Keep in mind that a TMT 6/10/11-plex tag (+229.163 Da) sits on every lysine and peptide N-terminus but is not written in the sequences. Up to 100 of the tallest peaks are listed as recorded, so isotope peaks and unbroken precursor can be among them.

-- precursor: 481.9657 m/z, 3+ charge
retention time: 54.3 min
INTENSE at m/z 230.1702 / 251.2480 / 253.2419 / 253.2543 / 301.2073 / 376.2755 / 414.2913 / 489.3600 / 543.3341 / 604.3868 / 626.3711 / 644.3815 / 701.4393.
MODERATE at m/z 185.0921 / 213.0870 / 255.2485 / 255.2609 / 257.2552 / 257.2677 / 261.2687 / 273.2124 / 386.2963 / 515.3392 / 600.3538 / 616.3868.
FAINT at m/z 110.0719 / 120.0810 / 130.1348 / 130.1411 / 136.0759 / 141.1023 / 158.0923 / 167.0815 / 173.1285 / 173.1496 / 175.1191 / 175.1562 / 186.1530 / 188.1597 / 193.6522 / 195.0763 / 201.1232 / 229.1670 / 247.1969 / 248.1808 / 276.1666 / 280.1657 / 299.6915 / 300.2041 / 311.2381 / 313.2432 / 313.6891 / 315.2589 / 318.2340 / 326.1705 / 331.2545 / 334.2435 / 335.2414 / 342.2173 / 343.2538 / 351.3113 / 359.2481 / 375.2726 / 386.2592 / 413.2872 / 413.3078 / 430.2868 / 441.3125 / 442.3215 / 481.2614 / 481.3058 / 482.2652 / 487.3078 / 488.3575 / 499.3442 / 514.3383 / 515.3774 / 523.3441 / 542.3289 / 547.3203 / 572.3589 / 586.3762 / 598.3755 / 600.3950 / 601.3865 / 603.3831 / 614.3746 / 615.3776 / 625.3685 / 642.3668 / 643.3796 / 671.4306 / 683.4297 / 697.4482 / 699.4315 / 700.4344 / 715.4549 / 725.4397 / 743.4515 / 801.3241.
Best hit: AIETVPDLK, high
Molecular formula: C60[13C]8H116N12[15N]2O19
Calculated mass: 1442.8750 Da
Precursor mass error: +0.2 ppm
Backbone bonds with an ion: 8 of 8
Source protein: 60S ribosomal protein L6 (KIW84_052090, A0A9D4WR70)
Taxon: Pisum sativum
Neutral mass: 1442.875 Da
Peak annotations:
| m/z | ion |
|---|---|
| 130.1348 | reporter |
| 130.1411 | reporter |
| 173.1285 | TV-CO internal |
| 185.0921 | PD-CO internal |
| 201.1232 | TV internal |
| 213.0870 | PD internal |
| 230.1702 | cleaved tag |
| 273.2124 | a1 |
| 301.2073 | b1 |
| 326.1705 | PDL internal |
| 342.2173 | y4-H2O(2+) |
| 359.2481 | y1-NH3 |
| 376.2755 | y1 |
| 386.2963 | a2 |
| 414.2913 | b2 |
| 489.3600 | y2 |
| 515.3392 | a3 |
| 543.3341 | b3 |
| 586.3762 | y3-H2O |
| 604.3868 | y3 |
| 616.3868 | a4 |
| 626.3711 | b4-H2O |
| 644.3815 | b4 |
| 683.4297 | y4-H2O |
| 701.4393 | y4 |
| 715.4549 | a5 |
| 725.4397 | b5-H2O |
| 743.4515 | b5 |

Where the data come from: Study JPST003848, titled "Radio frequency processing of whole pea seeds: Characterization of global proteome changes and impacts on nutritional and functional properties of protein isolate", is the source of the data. The sample was prepared from Lathyrus oleraceus subsp. oleraceus. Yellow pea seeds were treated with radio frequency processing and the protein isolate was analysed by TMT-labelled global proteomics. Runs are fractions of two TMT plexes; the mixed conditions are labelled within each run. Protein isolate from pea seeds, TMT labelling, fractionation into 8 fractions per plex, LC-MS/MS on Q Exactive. Experimental condition: material: seed protein isolate. Peptides were produced with trypsin as the protease. These spectra were measured on Q Exactive.